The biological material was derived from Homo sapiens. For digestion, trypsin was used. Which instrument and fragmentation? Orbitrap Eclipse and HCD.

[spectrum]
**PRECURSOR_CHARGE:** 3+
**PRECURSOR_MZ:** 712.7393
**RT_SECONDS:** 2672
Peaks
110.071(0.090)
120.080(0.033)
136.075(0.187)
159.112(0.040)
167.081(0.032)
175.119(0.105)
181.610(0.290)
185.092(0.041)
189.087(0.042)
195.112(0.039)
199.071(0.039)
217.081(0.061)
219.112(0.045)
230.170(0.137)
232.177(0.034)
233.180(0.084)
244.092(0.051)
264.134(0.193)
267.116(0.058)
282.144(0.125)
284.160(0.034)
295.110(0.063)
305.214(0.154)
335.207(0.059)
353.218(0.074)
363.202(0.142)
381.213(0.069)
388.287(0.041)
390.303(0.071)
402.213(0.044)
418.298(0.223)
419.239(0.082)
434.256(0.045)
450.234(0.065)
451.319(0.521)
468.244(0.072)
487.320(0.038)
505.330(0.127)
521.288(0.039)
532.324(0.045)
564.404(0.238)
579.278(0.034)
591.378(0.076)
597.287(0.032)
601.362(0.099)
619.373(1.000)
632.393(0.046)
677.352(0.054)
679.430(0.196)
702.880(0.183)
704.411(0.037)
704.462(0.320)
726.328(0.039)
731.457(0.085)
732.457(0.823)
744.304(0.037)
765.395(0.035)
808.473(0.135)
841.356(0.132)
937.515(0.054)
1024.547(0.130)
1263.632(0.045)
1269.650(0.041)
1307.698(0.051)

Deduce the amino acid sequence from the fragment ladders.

The precursor ion at m/z 712.7393 carries charge 3+, so its neutral mass is 2135.196 Da.

We read the y series from the C-terminus, starting from water plus a proton (19.018):
y1 451.319: +432.301 = K(+304.21)
y2 564.404: +113.085 = L/I
y3 679.430: +115.026 = D
y4 808.473: +129.043 = E
y5 937.515: +129.042 = E
y6 1024.547: +87.032 = S
y ion 1307.698: +283.151 = a mass that would fit P + W
What remains between the final y ion and the whole peptide (MH+)? 828.51 = an unresolved gap

The b series goes from the N-terminus, and its starting value is a proton (1.007):
b1 418.298: +417.291 = L/I with the terminal +304.21
b2 505.330: +87.032 = S
b3 619.373: +114.043 = N
b4 732.457: +113.084 = L/I

The complement of y 1307.698 lies 97.06 from b 732.457: P

These singly charged ions give only part of the sequence: [+304.2071]-LSNLP[gap 283.151]SEEDLK[+304.2071]. L = Leu or Ile.

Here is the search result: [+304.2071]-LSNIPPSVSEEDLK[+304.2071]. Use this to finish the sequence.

- PSV: calculated 283.153, observed 283.151
Peptide mass: 2135.197 Da (calculated).

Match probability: 0.99
Explained peaks: y1 at 451.319 | y2 at 564.404 | y3 at 679.430 | y4 at 808.473 | y5 at 937.515 | y6 at 1024.547 | y9 at 1307.698 | y10++ at 702.880 | b1 at 418.298 | b2 at 505.330 | b3 at 619.373 | b4 at 732.457 | b2-H2O at 487.320 | b3-H2O at 601.362 | a1 at 390.303 | a3 at 591.378 | a4 at 704.462 | internal PS-H2O at 167.081 | internal PS at 185.092 | internal SE-CO at 189.087 | internal PP at 195.112 | internal SE-H2O at 199.071 | internal SE at 217.081 | internal PPS-H2O at 264.134 | internal PPS at 282.144 | internal PSV at 284.160 | internal PPSV at 381.213 | internal PPSVS at 468.244 | internal PPSVSE at 597.287 | cleaved tag at 305.214